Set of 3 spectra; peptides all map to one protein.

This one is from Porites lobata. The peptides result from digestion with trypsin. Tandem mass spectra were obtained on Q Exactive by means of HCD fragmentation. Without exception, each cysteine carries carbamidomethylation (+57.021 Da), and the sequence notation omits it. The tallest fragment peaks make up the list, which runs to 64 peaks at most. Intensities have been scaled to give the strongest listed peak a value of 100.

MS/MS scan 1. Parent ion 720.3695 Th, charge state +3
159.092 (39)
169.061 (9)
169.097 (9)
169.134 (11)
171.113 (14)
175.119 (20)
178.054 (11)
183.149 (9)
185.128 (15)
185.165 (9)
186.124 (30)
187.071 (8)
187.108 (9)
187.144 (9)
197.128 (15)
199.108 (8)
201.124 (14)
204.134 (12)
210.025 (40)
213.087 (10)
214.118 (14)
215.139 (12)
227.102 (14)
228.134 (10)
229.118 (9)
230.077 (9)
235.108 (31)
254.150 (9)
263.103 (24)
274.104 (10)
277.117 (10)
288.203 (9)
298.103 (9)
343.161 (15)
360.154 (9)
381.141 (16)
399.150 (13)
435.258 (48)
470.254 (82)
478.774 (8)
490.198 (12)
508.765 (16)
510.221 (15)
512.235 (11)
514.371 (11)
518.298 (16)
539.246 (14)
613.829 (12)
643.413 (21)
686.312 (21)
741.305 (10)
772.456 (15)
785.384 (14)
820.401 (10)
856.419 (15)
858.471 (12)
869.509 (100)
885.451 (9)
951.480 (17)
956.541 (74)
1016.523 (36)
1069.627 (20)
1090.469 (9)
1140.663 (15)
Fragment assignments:
869.509: y7
956.541: y8
435.258: y7^2
643.413: y5
1069.627: y9
175.119: y1
185.128: internal-AL
343.161: internal-IND
197.128: internal-TI-18
772.456: y6
1140.663: y10
201.124: internal-LS
227.102: internal-PE
399.150: b4-18
215.139: internal-TI
490.198: internal-NDLM[Oxidation]
514.371: y4
512.235: b5-18
741.305: b7-18
228.134: internal-IN
230.077: internal-ND
187.144: internal-TI-28
1090.469: b10
229.118: internal-DL
298.103: b3-18
169.061: b2-18
288.203: y2
199.108: internal-PE-28
187.071: b2
478.774: y8^2
Ranked matches: {"EGETINDLM[Oxidation]ALSPEEILLR": "very high"}

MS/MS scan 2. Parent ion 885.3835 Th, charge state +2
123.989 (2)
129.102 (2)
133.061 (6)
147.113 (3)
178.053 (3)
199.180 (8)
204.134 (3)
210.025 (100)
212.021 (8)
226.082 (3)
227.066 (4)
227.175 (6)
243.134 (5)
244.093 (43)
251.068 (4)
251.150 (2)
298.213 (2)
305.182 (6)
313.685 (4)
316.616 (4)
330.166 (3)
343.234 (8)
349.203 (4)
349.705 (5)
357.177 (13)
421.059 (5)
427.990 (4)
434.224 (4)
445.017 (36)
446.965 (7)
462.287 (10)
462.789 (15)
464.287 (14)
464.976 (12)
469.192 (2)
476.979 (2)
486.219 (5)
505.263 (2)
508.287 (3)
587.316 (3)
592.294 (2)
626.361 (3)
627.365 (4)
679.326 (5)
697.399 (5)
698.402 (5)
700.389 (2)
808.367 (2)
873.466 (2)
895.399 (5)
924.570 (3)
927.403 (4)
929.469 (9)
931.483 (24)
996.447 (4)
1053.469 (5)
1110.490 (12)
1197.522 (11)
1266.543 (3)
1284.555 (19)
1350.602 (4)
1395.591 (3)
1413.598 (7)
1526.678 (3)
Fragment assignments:
244.093: b2
1284.555: y14
357.177: b3
1110.490: y12
1197.522: y13
1413.598: y15
305.182: y3
679.326: y7
1053.469: y11
486.219: b4
895.399: y9
227.066: b2-17
996.447: y10
434.224: y4
1395.591: y15-18
1266.543: y14-18
1526.678: y16
226.082: b2-18
330.166: internal-LES
147.113: y1
808.367: y8
505.263: y5
129.102: y1-18
592.294: y6
469.192: b4-17
Ranked matches: {"DQLESSGGTSESSAEGTK": "very high"}

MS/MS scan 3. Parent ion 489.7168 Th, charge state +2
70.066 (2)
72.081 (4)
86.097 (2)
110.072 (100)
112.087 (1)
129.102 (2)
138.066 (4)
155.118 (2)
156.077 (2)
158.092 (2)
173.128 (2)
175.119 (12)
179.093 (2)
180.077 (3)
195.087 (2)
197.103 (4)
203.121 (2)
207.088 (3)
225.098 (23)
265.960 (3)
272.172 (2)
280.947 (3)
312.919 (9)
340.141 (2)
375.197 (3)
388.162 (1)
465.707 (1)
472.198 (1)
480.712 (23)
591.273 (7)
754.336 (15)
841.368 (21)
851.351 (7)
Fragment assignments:
110.072: Imm-H
480.712: parent-18^2
225.098: b2
841.368: y7
754.336: y6
175.119: y1
591.273: y5
197.103: a2
375.197: y3
207.088: b2-18
158.092: y1-17
388.162: b3
112.087: Imm-R-17
Ranked matches: {"HSYSEAER": "very high"}

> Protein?
Plastin-3 (PLOB_00006418, A0ABN8N8U2).

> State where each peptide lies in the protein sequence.
DQLESSGGTSESSAEGTK (649-666), HSYSEAER (667-674), EGETINDLMALSPEEILLR (809-827).

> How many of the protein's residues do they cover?
The protein has 1176 residues and they cover 45 of them (4%).